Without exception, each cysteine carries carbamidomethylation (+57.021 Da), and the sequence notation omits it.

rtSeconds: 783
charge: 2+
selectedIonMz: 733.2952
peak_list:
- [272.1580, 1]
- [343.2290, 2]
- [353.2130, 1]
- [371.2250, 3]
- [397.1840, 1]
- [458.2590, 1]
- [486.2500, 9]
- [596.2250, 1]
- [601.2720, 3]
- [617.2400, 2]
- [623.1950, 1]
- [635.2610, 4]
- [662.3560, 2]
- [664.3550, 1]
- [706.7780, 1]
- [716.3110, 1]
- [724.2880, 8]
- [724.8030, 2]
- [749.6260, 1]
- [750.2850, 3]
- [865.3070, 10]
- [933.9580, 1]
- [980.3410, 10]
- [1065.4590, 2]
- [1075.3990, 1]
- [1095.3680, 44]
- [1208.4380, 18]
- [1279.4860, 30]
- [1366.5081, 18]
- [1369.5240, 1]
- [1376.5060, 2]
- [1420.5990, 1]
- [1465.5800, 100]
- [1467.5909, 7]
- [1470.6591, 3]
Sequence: VSALDDDDEDESR [0.99]
Modifications: none | Elemental formula: C56H88N16O30 | Mass error: -6.4 ppm | Bond coverage: 9 of 12 | Protein match: V-type proton ATPase subunit a (PDIGIT_LOCUS3810, A0A9W4U7K6) | Taxon: Periconia digitata | Measured neutral mass: 1464.576 Da | Order not shown by the fragments: E9-D10, E11-R13
Fragment ions:
m/z 1465.5800: precursor
m/z 1095.3680: y9
m/z 1279.4860: y11
m/z 1366.5081: y12
m/z 1208.4380: y10
m/z 865.3070: y7
m/z 980.3410: y8
m/z 486.2500: b5
m/z 724.2880: precursor-H2O++
m/z 635.2610: y5
m/z 371.2250: b4
m/z 750.2850: y6
m/z 601.2720: b6
m/z 343.2290: a4
m/z 617.2400: y5-H2O
m/z 1075.3990: b10
m/z 458.2590: a5
m/z 716.3110: b7
m/z 272.1580: internal SAL
m/z 353.2130: b4-H2O
m/z 596.2250: y10-NH3++

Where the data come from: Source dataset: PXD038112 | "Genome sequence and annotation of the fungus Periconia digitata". In terms of species, the sample is from Periconia digitata. Mycelium ground in liquid nitrogen, sequential Tris/NaCl/urea/guanidine extraction, reduction, alkylation, trypsin digestion, C18 cleanup; nanoUHPLC timsTOF Pro PASEF DDA, Aurora C18 column, 57 min gradient. Experimental condition: strain: Y3 (CNCM I-4278); material: mycelium. Digested with trypsin. Instrument = timsTOF Pro.